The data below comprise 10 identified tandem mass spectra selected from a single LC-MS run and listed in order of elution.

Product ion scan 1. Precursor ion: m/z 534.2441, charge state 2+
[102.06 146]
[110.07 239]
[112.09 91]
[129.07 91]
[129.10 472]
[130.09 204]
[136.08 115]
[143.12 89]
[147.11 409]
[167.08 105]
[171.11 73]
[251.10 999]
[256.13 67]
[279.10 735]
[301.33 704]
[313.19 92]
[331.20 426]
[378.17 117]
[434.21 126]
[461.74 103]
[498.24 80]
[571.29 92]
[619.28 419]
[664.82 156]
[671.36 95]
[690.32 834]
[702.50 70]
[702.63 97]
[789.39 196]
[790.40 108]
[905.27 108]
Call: DYVAGGACPSK
Estimated confidence: 99%
Not ruled out: none in contention
Fragment assignments:
  147.11 y1 +K
  331.20 y3 +PS
  434.21 y4 +C
  619.28 y7 +GGA
  690.32 y8 +A
  789.39 y9 +V
  279.10 b2 +DY
  378.17 b3 +V
  129.10 y1-H2O
  130.09 y1-NH3
  313.19 y3-H2O
  251.10 a2
  129.07 AG internal
  143.12 VA-CO internal
  171.11 VA internal
  136.08 immonium Y

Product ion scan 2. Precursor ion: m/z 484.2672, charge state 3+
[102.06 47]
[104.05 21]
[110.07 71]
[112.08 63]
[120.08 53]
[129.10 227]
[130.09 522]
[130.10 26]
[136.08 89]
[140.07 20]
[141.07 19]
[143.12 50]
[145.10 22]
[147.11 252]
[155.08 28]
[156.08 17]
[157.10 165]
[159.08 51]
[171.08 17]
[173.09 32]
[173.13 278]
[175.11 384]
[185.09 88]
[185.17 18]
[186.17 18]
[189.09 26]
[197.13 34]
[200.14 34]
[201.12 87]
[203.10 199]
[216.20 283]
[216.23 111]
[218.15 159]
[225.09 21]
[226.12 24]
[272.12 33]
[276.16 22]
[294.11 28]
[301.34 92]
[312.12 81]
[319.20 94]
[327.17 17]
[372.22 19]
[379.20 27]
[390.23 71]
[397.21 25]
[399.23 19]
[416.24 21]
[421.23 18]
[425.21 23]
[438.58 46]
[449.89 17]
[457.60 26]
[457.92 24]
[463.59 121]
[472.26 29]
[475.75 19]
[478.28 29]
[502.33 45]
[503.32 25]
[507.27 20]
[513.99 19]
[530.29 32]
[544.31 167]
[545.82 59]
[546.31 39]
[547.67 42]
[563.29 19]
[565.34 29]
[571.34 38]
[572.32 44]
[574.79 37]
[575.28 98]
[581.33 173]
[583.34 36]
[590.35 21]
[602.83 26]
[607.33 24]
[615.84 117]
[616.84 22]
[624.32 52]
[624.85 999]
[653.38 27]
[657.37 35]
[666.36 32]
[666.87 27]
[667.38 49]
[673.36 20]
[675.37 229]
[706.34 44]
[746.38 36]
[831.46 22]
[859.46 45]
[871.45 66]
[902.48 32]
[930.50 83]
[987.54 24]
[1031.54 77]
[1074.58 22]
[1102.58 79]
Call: TTSASRAVSSLATAK
Estimated confidence: 99%
Not ruled out: none in contention
Fragment assignments:
  147.11 y1 +K
  218.15 y2 +A
  319.20 y3 +T
  390.23 y4 +A
  503.32 y5 +L
  590.35 y6 +S
  545.82 y11++
  581.33 y12++ +A
  624.85 y13++ +S
  675.37 y14++ +T
  203.10 b2 +TT
  129.10 y1-H2O
  130.09 y1-NH3
  200.14 y2-H2O
  201.12 y2-NH3
  372.22 y4-H2O
  615.84 y13-H2O++
  666.36 y14-H2O++
  185.09 b2-H2O
  272.12 b3-H2O
  379.20 b8-NH3++
  175.11 a2
  141.07 SA-H2O internal
  145.10 AT-CO internal
  155.08 AT-H2O internal
  159.08 SA internal
  171.08 TS-H2O internal
  173.09 AT internal
  189.09 TS internal

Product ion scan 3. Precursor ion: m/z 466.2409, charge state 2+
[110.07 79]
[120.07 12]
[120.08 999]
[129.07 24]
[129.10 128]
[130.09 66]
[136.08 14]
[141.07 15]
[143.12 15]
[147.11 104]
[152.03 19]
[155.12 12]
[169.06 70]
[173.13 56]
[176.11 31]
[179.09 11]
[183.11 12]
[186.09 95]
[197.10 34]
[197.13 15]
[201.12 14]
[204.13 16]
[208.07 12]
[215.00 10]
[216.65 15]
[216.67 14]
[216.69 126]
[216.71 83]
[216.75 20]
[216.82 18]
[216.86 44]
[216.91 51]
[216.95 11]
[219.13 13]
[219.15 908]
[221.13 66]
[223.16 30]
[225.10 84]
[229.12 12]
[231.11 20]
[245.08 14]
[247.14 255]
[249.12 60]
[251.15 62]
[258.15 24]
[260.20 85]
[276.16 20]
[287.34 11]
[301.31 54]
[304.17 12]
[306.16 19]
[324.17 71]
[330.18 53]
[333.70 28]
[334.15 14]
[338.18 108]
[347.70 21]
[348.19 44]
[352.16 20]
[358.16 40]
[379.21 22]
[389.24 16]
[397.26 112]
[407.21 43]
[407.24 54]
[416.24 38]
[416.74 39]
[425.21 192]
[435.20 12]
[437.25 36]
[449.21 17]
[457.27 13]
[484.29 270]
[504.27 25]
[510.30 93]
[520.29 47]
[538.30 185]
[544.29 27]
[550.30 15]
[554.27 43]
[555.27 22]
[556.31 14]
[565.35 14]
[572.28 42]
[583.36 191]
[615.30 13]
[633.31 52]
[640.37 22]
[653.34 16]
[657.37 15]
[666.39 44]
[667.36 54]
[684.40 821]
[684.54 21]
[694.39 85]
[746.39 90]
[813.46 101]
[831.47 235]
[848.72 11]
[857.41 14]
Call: GQLEDLEK
Estimated confidence: 90%
Not ruled out: none in contention
Fragment assignments:
  147.11 y1 +K
  276.16 y2 +E
  389.24 y3 +L
  504.27 y4 +D
  633.31 y5 +E
  746.39 y6 +L
  186.09 b2 +GQ
  129.10 y1-H2O
  130.09 y1-NH3
  258.15 y2-H2O
  615.30 y5-H2O
  169.06 b2-NH3
Another precursor seems to contribute: VFTVSHIK, charge 2, m/z 465.77; its peaks: b2 247.14, y2 260.20, b3 348.19, y4 484.29, y5 583.36, y6 684.40, y7 831.47

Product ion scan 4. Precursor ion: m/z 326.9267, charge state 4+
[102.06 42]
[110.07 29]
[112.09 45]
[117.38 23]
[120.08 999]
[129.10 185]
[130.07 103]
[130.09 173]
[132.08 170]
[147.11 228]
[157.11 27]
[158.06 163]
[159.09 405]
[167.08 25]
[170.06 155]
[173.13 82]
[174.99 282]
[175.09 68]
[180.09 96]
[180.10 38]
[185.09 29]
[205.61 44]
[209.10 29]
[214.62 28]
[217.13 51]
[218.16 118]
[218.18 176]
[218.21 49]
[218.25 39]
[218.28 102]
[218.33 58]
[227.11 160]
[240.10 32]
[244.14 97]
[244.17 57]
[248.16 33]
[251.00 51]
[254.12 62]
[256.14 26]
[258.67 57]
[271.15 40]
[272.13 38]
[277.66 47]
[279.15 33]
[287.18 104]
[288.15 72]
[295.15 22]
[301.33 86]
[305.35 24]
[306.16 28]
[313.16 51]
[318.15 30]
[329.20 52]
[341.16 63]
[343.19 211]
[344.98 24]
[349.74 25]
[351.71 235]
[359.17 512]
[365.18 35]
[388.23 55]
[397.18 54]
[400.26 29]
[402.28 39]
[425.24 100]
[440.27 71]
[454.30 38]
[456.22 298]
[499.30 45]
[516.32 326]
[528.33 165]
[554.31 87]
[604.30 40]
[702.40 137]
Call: SRDPFWNRVK
Estimated confidence: 99%
Not ruled out: none in contention
Fragment assignments:
  147.11 y1 +K
  402.28 y3 +RV
  516.32 y4 +N
  258.67 y4++
  702.40 y5 +W
  351.71 y5++
  425.24 y6++ +F
  244.14 b2 +SR
  359.17 b3 +D
  180.09 b3++
  456.22 b4 +P
  129.10 y1-H2O
  130.09 y1-NH3
  499.30 y4-NH3
  343.19 y5-NH3++
  227.11 b2-NH3
  341.16 b3-H2O
  271.15 NR internal
  272.13 RD internal
  604.30 FWNR internal
  112.09 immonium R-NH3
  120.08 immonium F
  159.09 immonium W

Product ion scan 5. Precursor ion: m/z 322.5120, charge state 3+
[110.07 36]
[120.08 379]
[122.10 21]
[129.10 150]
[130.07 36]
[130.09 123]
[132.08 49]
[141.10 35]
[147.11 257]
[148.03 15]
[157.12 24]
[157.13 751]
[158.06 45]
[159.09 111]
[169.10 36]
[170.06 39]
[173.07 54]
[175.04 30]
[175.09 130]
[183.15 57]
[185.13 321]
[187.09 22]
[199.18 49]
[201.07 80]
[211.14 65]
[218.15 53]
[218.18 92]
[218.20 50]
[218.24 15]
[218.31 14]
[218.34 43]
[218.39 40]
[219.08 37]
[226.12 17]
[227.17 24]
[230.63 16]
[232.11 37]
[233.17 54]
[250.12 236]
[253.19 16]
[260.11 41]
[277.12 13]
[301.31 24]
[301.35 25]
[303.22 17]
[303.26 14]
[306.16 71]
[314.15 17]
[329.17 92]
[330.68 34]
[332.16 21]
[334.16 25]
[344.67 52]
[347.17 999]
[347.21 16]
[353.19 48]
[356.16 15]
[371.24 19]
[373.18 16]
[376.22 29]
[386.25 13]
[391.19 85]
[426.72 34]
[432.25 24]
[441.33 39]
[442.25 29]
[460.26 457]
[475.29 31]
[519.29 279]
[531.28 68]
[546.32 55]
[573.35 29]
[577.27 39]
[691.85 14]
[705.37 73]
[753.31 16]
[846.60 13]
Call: LFWSERK
Estimated confidence: 99%
Not ruled out: none in contention
Fragment assignments:
  147.11 y1 +K
  303.22 y2 +R
  432.25 y3 +E
  519.29 y4 +S
  705.37 y5 +W
  353.19 y5++
  426.72 y6++ +F
  129.10 y1-H2O
  130.09 y1-NH3
  344.67 y5-NH3++
  233.17 a2
  373.18 SER internal
  120.08 immonium F
  159.09 immonium W

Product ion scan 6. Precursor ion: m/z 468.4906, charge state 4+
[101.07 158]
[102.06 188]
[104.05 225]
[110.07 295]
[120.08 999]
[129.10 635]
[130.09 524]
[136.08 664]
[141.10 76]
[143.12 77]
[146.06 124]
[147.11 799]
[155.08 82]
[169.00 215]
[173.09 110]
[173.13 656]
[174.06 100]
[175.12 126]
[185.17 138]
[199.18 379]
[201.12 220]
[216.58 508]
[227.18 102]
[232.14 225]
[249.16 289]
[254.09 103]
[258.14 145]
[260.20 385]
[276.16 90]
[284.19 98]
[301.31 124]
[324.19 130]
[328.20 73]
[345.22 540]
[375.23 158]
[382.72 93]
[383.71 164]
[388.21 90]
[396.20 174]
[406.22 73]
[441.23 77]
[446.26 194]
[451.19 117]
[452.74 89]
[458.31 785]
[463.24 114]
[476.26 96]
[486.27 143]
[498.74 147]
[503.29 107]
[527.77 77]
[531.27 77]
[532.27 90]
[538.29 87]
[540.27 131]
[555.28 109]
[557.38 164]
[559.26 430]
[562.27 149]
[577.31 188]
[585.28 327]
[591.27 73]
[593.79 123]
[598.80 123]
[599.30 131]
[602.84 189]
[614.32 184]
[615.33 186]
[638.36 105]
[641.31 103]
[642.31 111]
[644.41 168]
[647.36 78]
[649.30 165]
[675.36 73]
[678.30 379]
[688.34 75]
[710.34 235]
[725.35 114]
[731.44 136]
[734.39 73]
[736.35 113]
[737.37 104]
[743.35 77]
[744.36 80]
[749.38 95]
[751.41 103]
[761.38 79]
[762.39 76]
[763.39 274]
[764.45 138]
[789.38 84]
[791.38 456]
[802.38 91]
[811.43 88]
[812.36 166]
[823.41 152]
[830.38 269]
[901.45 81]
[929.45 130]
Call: FNRGSLSLDDFRSTQK
Estimated confidence: 99%
Not ruled out: none in contention
Fragment assignments:
  147.11 y1 +K
  463.24 y4 +STQ
  383.71 y6++ +FR
  441.23 y7++ +D
  498.74 y8++ +D
  555.28 y9++ +L
  598.80 y10++ +S
  562.27 b5
  675.36 b6 +L
  762.39 b7 +S
  129.10 y1-H2O
  130.09 y1-NH3
  258.14 y2-NH3
  647.36 a6
  101.07 immonium Q
  120.08 immonium F
  599.30 y10++ isotope
Another precursor seems to contribute: EAGRYPSSVLLGR, charge 3, m/z 468.93; its peaks: y1 175.12, y2 232.14, y3 345.22, y4 458.31, y5 557.38, y6 644.41, y7 731.44

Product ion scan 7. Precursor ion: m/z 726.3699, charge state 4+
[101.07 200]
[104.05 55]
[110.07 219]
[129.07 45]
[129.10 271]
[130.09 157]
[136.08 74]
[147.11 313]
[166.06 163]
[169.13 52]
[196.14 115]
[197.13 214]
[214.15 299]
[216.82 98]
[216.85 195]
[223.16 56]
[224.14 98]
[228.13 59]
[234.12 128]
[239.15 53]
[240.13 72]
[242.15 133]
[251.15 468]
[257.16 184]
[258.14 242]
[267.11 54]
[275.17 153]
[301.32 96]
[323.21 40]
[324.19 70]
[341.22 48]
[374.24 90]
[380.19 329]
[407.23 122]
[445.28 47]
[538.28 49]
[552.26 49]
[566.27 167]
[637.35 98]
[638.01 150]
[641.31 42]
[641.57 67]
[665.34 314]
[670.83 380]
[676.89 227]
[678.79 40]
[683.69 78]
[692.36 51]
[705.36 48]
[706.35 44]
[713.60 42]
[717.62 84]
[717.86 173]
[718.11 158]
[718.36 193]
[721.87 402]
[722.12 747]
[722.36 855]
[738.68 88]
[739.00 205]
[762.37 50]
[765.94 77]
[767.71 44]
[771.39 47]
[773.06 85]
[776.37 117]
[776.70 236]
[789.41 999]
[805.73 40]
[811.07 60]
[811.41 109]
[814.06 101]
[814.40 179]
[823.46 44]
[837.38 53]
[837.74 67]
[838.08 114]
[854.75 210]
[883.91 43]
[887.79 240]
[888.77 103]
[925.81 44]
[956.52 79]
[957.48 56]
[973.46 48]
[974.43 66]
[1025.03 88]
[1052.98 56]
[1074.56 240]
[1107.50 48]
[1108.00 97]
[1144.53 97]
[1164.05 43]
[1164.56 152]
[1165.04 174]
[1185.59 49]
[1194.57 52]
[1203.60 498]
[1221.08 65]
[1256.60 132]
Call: QLVMNHMHHEDQQVRYNALLAVQK
Estimated confidence: 99%
Not ruled out: none in contention
Fragment assignments:
  147.11 y1 +K
  275.17 y2 +Q
  374.24 y3 +V
  445.28 y4 +A
  765.94 y13++
  823.46 y14++ +D
  638.01 y16+++ +HE
  1025.03 y17++ +H
  683.69 y17+++
  773.06 y19+++ +HM
  811.07 y20+++ +N
  854.75 y21+++ +M
  641.31 y21++++
  242.15 b2 +QL
  341.22 b3 +V
  129.10 y1-H2O
  130.09 y1-NH3
  257.16 y2-H2O
  258.14 y2-NH3
  224.14 b2-H2O
  323.21 b3-H2O
  324.19 b3-NH3
  837.38 b7-NH3
  974.43 b8-NH3
  1107.50 b18-H2O++
  1108.00 b18-NH3++
  1164.05 b19-H2O++
  1221.08 b20-NH3++
  1256.60 b21-NH3++
  101.07 a1
  214.15 a2
  721.87 precursor-H2O++++
  722.12 precursor-NH3++++
  104.05 immonium M
  110.07 immonium H
  136.08 immonium Y
  641.57 y21++++ isotope
  722.36 precursor-NH3++++ isotope
  811.41 y20+++ isotope

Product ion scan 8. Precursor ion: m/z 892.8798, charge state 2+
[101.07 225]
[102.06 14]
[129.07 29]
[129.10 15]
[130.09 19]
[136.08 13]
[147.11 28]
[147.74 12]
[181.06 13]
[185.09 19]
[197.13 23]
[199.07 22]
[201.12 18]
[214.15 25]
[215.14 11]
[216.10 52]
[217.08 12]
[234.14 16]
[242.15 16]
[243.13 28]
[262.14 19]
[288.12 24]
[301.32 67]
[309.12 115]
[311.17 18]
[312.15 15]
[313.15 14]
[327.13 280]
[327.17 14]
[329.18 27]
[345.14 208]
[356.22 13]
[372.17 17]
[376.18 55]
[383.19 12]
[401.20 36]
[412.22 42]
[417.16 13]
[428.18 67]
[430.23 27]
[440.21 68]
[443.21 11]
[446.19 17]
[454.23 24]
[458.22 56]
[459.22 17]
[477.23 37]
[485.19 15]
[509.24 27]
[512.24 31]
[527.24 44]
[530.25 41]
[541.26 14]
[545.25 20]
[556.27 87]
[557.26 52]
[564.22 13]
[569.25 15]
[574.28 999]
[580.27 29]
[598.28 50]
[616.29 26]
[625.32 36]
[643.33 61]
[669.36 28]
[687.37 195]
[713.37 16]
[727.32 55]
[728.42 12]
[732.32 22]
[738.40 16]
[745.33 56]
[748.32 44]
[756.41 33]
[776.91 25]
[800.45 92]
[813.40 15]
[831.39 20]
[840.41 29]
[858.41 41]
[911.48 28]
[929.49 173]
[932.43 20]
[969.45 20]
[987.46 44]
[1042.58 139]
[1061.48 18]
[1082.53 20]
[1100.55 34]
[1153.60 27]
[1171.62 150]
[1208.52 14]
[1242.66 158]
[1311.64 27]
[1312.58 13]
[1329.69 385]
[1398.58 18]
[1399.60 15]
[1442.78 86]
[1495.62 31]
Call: SCVPSCFETVYDGYSK
Estimated confidence: 90%
Not ruled out: none in contention
Fragment assignments:
  147.11 y1 +K
  234.14 y2 +S
  454.23 y4 +GY
  569.25 y5 +D
  732.32 y6 +Y
  831.39 y7 +V
  932.43 y8 +T
  1061.48 y9 +E
  1398.58 y12 +SCF
  1495.62 y13 +P
  748.32 y13++
  129.10 y1-H2O
  130.09 y1-NH3
  102.06 immonium E
  136.08 immonium Y

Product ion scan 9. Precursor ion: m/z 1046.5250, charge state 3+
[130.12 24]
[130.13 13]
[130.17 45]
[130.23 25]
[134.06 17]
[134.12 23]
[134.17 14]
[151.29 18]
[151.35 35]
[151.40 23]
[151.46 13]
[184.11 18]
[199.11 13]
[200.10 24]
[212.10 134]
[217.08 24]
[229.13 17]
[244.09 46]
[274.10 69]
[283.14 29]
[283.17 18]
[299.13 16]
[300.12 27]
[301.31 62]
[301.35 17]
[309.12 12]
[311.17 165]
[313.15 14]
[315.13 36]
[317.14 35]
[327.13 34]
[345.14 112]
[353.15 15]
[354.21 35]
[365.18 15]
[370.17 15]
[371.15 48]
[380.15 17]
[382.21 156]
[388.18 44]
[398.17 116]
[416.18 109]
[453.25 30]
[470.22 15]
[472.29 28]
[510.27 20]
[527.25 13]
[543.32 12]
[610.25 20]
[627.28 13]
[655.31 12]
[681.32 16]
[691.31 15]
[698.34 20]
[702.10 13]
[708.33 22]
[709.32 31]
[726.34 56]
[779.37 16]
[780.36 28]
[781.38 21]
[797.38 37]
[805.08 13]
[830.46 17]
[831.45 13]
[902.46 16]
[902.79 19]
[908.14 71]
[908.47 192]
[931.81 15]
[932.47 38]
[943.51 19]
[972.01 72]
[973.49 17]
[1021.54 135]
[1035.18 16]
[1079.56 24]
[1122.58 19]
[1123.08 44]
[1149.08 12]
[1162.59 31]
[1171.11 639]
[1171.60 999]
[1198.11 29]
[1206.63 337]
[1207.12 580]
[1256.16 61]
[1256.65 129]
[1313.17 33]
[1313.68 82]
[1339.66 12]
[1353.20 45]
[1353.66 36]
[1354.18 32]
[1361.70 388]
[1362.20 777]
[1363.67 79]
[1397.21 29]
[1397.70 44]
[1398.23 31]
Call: TDGAAPNVAPSDVGGGGGTNRELTITWAPLSR
Estimated confidence: 90%
Not ruled out: none in contention
Fragment assignments:
  472.29 y4
  543.32 y5 +A
  830.46 y7 +TW
  943.51 y18++
  972.01 y19++ +G
  1021.54 y20++ +V
  1122.58 y22++ +SD
  1171.11 y23++ +P
  1206.63 y24++ +A
  1256.16 y25++ +V
  1313.17 y26++ +N
  1361.70 y27++ +P
  1397.21 y28++ +A
  217.08 b2 +TD
  274.10 b3 +G
  345.14 b4 +A
  416.18 b5 +A
  627.28 b7 +PN
  726.34 b8 +V
  797.38 b9 +A
  1162.59 y23-NH3++
  1198.11 y24-NH3++
  1353.20 y27-NH3++
  327.13 b4-H2O
  398.17 b5-H2O
  610.25 b7-NH3
  708.33 b8-H2O
  709.32 b8-NH3
  779.37 b9-H2O
  780.36 b9-NH3
  317.14 a4
  388.18 a5
  698.34 a8
  200.10 GAA internal
  244.09 DGA internal
  283.14 APN internal
  300.12 PSD internal
  311.17 PNV internal
  315.13 DGAA internal
  371.15 APSD internal
  382.21 APNV internal
  1123.08 y22++ isotope
  1207.12 y24++ isotope
  1256.65 y25++ isotope
  1313.68 y26++ isotope
  1362.20 y27++ isotope

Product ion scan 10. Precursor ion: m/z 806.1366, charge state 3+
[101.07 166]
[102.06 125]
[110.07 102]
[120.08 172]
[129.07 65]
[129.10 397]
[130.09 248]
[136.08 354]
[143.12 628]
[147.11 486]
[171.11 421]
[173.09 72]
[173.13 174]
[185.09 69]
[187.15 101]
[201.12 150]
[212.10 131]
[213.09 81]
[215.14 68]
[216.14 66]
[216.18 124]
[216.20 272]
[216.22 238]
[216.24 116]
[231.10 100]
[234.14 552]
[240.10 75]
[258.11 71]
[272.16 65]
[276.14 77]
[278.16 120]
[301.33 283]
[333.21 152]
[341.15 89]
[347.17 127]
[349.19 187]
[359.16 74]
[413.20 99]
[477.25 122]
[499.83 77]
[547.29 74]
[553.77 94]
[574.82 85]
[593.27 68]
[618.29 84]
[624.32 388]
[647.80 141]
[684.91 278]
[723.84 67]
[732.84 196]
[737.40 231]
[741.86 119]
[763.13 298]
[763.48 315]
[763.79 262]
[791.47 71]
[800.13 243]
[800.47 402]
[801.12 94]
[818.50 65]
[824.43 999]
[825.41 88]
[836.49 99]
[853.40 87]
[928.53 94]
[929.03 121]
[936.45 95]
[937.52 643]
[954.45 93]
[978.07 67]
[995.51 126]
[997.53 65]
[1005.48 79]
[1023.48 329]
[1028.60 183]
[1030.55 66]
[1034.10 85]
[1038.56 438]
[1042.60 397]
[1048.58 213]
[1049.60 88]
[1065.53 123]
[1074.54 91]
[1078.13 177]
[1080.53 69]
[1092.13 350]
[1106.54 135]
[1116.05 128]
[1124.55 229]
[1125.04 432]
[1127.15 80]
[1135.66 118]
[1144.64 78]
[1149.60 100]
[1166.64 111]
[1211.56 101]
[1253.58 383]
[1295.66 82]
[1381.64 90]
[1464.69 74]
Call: EPQRLLVPDIQEIRVSPIVSK
Estimated confidence: 90%
Not ruled out: none in contention
Fragment assignments:
  147.11 y1 +K
  234.14 y2 +S
  333.21 y3 +V
  499.83 y9++
  684.91 y12++ +IQE
  763.13 y20+++
  836.49 b7
  1048.58 b9 +PD
  937.52 b16++
  1042.60 b18++ +PI
  1092.13 b19++ +V
  1135.66 b20++ +S
  129.10 y1-H2O
  130.09 y1-NH3
  216.14 y2-H2O
  215.14 y4-NH3++
  818.50 b7-H2O
  1030.55 b9-H2O
  1144.64 b10-NH3
  928.53 b16-H2O++
  1034.10 b18-NH3++
  1127.15 b20-NH3++
  102.06 a1
  800.13 precursor-H2O+++
  800.47 precursor-NH3+++
  101.07 immonium Q
  929.03 b16-H2O++ isotope

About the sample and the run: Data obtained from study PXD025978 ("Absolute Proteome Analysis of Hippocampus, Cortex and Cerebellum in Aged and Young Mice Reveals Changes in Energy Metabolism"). Species sampled: Mus musculus. The sample: strain: C57BL/10J; extract: SDS lysate, MED FASP LysC and trypsin digest. Digested with trypsin. The peptide ions were fragmented by HCD; the mass spectrometer was Q Exactive HF.